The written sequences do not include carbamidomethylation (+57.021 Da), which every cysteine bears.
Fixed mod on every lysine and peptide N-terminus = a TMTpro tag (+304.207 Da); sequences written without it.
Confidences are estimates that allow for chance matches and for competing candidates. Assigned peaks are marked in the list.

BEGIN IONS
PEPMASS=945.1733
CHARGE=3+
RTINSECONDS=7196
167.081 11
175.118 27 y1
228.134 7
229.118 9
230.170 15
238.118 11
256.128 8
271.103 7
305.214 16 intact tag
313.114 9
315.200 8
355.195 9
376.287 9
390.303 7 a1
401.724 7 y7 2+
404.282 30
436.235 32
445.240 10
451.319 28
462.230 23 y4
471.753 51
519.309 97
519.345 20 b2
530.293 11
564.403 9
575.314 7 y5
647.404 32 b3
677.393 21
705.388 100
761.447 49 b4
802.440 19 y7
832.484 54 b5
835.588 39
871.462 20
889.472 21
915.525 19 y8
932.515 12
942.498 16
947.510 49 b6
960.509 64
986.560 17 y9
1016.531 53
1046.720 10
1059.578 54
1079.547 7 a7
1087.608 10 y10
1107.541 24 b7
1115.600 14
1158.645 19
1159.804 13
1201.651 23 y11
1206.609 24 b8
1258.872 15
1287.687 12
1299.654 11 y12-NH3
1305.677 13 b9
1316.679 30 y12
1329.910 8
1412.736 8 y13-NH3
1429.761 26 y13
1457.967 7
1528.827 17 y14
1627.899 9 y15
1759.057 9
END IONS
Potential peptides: {"LTQNADCVVVLDNTALNLIATDR": "near certain"}
Molecular formula: C114[13C]7H206N32[15N]2O41S | Mass error: +0.2 ppm | Bond coverage: 18 of 22 | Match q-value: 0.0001 | Source protein: Tubulin gamma-1 chain (Tubg1, P83887) | Position in protein: 195-217 | Taxon: Mus musculus | Measured neutral mass: 2832.498 Da
Looks chimeric with: KVPILVAQEGDSLQQLNDSSVIISALK, 4+, precursor 945.31. Ions: y1 = 451.32 | y2 = 564.40 | b4 = 1046.72 | b5 = 1159.80 | b6 = 1258.87 | b7 = 1329.91 | b8 = 1457.97 | b11 = 1759.06

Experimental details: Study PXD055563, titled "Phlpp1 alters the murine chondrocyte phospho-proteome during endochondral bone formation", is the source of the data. The sample comes from Mus musculus. Conditions of this sample: material: chondrocytes; extract: total protein (unenriched); fraction: 04. Digestion of the proteins employed trypsin. Spectrometer: Orbitrap Fusion Lumos.